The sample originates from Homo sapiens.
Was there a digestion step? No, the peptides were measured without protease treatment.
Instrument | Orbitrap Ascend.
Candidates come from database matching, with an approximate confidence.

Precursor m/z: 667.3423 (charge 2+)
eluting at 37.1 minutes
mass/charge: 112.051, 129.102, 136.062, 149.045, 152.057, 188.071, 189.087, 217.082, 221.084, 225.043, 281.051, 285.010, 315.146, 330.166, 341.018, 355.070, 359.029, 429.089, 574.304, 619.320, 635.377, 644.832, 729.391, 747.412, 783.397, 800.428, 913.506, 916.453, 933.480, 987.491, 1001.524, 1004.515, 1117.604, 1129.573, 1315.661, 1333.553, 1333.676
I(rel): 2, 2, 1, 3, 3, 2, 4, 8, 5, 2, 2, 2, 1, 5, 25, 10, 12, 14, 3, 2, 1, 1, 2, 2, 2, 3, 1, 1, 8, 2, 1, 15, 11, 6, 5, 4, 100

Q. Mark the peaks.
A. 619.320 y5; 747.412 y6 +K; 933.480 y8 +GE; 1004.515 y9 +A; 1117.604 y10 +I; 217.082 b2 +SE; 330.166 b3 +I; 1001.524 b10; 1129.573 b11 +Q; 315.146 y2-H2O; 916.453 y8-NH3; 987.491 y9-NH3; 189.087 a2; 1333.676 precursor

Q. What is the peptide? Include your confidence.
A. SEIAGEKKSAQW
Probability: 0.99
Other possibilities: none close

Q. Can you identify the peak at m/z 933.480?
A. m/z 933.480 corresponds to y8, i.e. the last 8 residues (GEKKSAQW), charge 1+.